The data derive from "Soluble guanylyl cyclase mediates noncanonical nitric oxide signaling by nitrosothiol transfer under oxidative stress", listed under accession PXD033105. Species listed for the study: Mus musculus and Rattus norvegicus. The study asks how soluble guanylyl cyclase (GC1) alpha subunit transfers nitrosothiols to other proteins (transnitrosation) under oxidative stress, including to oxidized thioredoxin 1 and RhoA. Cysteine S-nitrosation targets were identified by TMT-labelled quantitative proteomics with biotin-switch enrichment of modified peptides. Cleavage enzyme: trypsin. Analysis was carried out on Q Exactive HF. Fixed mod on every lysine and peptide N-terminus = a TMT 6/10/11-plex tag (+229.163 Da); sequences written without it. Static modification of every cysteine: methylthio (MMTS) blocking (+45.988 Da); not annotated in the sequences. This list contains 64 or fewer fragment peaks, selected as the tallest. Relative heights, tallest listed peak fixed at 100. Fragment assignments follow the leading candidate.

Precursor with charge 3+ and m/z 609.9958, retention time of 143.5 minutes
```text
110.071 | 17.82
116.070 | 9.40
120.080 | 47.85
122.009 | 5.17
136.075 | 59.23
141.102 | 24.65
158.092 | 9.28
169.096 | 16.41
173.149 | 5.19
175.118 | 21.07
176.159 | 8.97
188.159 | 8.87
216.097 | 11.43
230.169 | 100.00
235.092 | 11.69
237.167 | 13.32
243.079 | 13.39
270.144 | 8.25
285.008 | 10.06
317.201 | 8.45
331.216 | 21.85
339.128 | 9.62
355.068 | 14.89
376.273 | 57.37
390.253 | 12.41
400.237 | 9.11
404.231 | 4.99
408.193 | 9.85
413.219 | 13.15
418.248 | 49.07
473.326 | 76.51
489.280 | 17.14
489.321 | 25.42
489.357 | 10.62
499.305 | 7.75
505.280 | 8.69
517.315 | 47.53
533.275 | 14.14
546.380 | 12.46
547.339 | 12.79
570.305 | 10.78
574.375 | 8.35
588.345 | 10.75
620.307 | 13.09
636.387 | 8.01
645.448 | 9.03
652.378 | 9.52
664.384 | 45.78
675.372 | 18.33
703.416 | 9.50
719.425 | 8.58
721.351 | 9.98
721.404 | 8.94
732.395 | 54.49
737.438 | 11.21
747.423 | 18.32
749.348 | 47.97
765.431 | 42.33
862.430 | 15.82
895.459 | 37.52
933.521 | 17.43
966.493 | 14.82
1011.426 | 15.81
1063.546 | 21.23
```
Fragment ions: 175.12: y1+ +R | 489.28: y4+ +TNV | 588.35: y5+ +V | 675.37: y6+ +S | 732.40: y7+ +G | 895.46: y8+ +Y | 966.49: y9+ +A | 1063.55: y10+ +P | 331.22: b1+ +T | 418.25: b2+ +S | 517.32: b3+ +V | 664.38: b4+ +F | 765.43: b5+ +T | 933.52: b7+ +PA | 158.09: y1-NH3+ | 400.24: b2-H2O+ | 499.31: b3-H2O+ | 747.42: b5-H2O+ | 390.25: a2+ | 489.32: a3+ | 636.39: a4+ | 737.44: a5+ | 141.10: int PA-CO | 169.10: int PA | 216.10: int TN | 270.14: int TPA | 120.08: imm F | 136.08: imm Y | 230.17: intact tag
Best match: TSVFTPAYGSVTNVR [very strong, 99%]
Modified residues: only the fixed ones
Molecular formula: C79[13C]4H131N20[15N]O25
Calculated mass: 1826.9730 Da
Error: -4.0 ppm
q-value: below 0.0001
Residues the ladder does not order: T12-V14
Further peaks fit a co-eluting peptide: SSESELCIETPK, charge 3, m/z 609.65; its peaks: 376.27: y1+ | 404.23: b2+ | 473.33: y2+ | 533.28: b3+ | 574.38: y3+ | 620.31: b4+ | 703.42: y4+ | 749.35: b5+ | 862.43: b6+ | 1011.43: b7+